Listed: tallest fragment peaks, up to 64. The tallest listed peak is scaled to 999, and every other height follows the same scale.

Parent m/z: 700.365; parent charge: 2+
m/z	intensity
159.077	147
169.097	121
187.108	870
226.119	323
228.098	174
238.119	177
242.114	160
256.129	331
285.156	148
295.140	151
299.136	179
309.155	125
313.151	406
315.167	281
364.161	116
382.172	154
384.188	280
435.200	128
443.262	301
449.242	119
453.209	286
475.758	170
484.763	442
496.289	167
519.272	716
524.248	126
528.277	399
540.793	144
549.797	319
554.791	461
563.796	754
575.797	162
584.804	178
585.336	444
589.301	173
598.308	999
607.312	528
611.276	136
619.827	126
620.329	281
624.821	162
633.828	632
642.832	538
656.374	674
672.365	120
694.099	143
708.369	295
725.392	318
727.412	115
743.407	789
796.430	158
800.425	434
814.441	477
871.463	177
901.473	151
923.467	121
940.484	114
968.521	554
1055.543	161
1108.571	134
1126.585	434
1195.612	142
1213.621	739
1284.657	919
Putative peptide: KADKAAASGPASASAP [firm]
Mods: none; Formula: C58H98N18O22; Calculated mass: 1398.7103 Da; Cleavages seen: 12 of 15; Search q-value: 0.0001; Species: Mus musculus; Precursor neutral mass: 1398.715 Da
Ions assigned:
b14-H2O 2+	598.308
b15	1284.657
y2	187.108
b8	743.407
b13 2+	563.796
b14	1213.621
b12-H2O 2+	519.272
b7	656.374
b15-H2O 2+	633.828
b11	968.521
b15 2+	642.832
b14 2+	607.312
b13-H2O 2+	554.791
b6	585.336
b11 2+	484.763
b13	1126.585
b9	800.425
int ASGP	313.151
b12 2+	528.277
y3-H2O	256.129
int GPA	226.119
b8-H2O	725.392
b4	443.262
b3	315.167
b11-H2O 2+	475.758
b5-H2O	496.289
b12	1055.543
int SGP	242.114
int AS	159.077
b14-H2O	1195.612
b13-H2O	1108.571
y2-H2O	169.097
b10 2+	449.242

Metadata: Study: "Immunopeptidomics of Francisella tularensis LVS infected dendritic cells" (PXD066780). The experiment did not involve protease digestion of the sample. Instrument used: Q Exactive.